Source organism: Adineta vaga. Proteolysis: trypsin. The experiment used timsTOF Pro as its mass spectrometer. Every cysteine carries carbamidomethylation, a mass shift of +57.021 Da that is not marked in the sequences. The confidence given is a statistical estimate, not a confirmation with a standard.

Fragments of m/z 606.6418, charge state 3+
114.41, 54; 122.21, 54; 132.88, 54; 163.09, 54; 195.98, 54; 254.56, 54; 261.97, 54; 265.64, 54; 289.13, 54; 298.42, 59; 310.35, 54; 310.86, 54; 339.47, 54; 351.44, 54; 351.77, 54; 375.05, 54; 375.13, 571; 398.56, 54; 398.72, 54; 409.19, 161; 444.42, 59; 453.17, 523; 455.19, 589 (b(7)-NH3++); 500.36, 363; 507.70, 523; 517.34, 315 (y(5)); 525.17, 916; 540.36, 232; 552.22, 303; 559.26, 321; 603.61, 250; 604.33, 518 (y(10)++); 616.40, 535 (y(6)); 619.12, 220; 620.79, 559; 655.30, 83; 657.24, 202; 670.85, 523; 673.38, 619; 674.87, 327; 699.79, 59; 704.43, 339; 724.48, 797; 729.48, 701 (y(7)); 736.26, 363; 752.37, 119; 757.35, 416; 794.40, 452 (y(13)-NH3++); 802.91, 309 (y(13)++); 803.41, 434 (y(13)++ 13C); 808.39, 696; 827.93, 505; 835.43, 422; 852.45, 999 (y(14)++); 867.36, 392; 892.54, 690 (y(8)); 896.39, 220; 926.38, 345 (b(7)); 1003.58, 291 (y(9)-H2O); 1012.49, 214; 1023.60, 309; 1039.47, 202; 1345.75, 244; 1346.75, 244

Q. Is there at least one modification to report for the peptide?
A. No modifications to list.

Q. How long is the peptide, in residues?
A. It has 15 residues.

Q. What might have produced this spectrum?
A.
  NVEMHWEYLVGLVTK 90%

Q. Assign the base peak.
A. The peak at m/z 852.45 is y(14)++: the last 14 residues (VEMHWEYLVGLVTK), charge 2+.

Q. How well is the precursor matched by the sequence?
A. The expected m/z is 606.6467, making the error -8.0 ppm.

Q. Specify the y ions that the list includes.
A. y5, y6, y7, y8, y10, y13 and y14.